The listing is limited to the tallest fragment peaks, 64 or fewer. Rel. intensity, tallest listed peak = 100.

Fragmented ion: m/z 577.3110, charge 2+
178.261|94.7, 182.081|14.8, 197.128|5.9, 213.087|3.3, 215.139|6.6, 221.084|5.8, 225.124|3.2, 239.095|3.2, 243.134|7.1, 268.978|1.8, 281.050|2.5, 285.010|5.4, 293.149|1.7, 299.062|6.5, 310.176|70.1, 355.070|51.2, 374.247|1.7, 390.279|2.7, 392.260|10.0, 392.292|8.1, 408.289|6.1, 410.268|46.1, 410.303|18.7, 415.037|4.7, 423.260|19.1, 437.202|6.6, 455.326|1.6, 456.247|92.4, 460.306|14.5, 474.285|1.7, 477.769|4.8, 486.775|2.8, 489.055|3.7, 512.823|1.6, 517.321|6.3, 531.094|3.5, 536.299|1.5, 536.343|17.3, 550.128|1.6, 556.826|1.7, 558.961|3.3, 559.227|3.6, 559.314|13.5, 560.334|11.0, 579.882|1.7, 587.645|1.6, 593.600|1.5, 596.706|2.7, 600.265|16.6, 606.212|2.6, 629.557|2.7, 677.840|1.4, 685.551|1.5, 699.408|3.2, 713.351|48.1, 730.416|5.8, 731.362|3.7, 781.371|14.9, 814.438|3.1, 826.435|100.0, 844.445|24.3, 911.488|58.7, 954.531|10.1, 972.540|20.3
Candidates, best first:
#1 ELPDYLIKY: almost certain
Modified residues: none
Elemental formula: C56H84N10O16
Precursor mass error: +0.7 ppm
Explained intensity: 59%
Protein's organism: Homo sapiens
Measured neutral mass: 1152.607 Da
Order not fixed by the main ion series: E1-L2
Matched peaks: 182.08 (y1) | 310.18 (y2) | 423.26 (y3) | 536.34 (y4) | 699.41 (y5) | 814.44 (y6) | 911.49 (y7) | 456.25 (y7^2) | 243.13 (b2) | 731.36 (b6) | 844.45 (b7) | 972.54 (b8) | 486.78 (b8^2) | 293.15 (y2-17) | 225.12 (b2-18) | 437.20 (b4-18) | 600.27 (b5-18) | 713.35 (b6-18) | 826.44 (b7-18) | 954.53 (b8-18) | 477.77 (b8-18^2) | 215.14 (a2) | 213.09 (int(PD)) | 730.42 (int(PDYLIK))

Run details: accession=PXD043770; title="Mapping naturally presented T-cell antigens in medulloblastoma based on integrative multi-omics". Species: Homo sapiens. Recorded for this sample: material: brain tumor tissue; clinical group: medulloblastoma; extract: HLA class I immunoprecipitation (W6/32). Digestion protocol: none (no protease). The mass spectrometer used was Orbitrap Fusion Lumos, with CID as the fragmentation method.